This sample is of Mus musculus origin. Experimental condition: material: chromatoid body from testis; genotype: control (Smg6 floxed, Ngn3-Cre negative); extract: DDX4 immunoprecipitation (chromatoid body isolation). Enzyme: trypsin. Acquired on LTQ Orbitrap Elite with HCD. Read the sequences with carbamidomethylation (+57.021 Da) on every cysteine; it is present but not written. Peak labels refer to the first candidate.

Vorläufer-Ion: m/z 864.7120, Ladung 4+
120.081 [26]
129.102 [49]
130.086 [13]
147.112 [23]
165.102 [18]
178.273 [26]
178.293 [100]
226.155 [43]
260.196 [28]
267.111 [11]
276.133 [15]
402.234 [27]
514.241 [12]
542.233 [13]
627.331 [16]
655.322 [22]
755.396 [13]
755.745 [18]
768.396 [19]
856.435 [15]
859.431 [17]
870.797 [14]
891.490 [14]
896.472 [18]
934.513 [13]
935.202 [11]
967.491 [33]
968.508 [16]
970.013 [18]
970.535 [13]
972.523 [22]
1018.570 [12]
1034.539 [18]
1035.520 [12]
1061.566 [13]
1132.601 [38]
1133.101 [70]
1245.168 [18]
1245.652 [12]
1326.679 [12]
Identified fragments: y(1) +K = 147.112 | y(2) +L = 260.196 | y(16)++ = 934.513 | y(17)++ +A = 970.013 | y(18)++ +E = 1034.539 | y(20)++ +PV = 1132.601 | y(20)+++ = 755.396 | y(22)++ +PK = 1245.168 | b(2) +FQ = 276.133 | b(4) +EH = 542.233 | b(5) +I = 655.322 | b(6) +I = 768.396 | b(7) +Q = 896.472 | b(8) +A = 967.491 | y(1)-H2O = 129.102 | y(1)-NH3 = 130.086 | a(4) = 514.241 | immonium F = 120.081 | y(20)++ M+1 = 1133.101
Suggested sequence: FQEHIIQAPKPVEAIKRPSPDEPMTNLELK (highly likely)
Modified residues: none
Monoisotopic mass: 3454.8283 Da
Backbone bonds with an ion: 12 of 29
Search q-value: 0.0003
From protein: Cysteine and histidine-rich domain-containing protein 1 (Chordc1, Q9D1P4)